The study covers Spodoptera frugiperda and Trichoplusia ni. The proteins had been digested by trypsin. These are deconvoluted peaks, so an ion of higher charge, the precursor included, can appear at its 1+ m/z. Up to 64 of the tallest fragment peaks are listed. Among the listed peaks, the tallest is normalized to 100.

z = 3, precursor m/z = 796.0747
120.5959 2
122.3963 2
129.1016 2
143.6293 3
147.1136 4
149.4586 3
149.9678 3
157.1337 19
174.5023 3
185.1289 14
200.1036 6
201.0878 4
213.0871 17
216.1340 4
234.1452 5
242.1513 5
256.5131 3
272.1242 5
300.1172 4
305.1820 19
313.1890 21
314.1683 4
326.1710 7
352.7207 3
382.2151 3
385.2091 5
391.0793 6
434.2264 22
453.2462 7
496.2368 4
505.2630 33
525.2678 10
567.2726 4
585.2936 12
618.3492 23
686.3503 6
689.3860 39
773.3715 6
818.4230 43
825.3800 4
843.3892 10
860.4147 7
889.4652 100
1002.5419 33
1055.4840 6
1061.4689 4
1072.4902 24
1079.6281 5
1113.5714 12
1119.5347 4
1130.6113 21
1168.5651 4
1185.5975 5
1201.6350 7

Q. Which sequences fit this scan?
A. AIQSANTSSPDLAQLAEAIAEASK, 0.99

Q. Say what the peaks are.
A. y9+ (889.4652), y8+ (818.4230), y7+ (689.3860), y5+ (505.2630), y10+ (1002.5419), b11+ (1072.4902), y6+ (618.3492), y4+ (434.2264), y11+ (1130.6113), b3+ (313.1890), a2+ (157.1337), y3+ (305.1820), int(PD) (213.0871), b2+ (185.1289), y11-NH3+ (1113.5714), b6+ (585.2936), int(PDLAQ) (525.2678), b9-NH3+ (843.3892), b5-H2O+ (453.2462), int(PDL) (326.1710), y12+ (1201.6350), b9+ (860.4147), b8+ (773.3715), b7+ (686.3503), int(AQ) (200.1036), b11-NH3+ (1055.4840), b12+ (1185.5975), y2+ (234.1452), int(LAEA) (385.2091), int(IQ) (242.1513), int(SSP) (272.1242), b12-NH3+ (1168.5651), int(SPD) (300.1172), int(AE) (201.0878), y2-H2O+ (216.1340), y1+ (147.1136), b4-H2O+ (382.2151), y1-H2O+ (129.1016)

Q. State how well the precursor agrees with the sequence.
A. From the calculated m/z, 796.0747, an error of 0.0 ppm follows.

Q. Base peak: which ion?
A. m/z 889.4652 is assigned as y9+, that is, the last 9 residues (AEAIAEASK), charge 1+.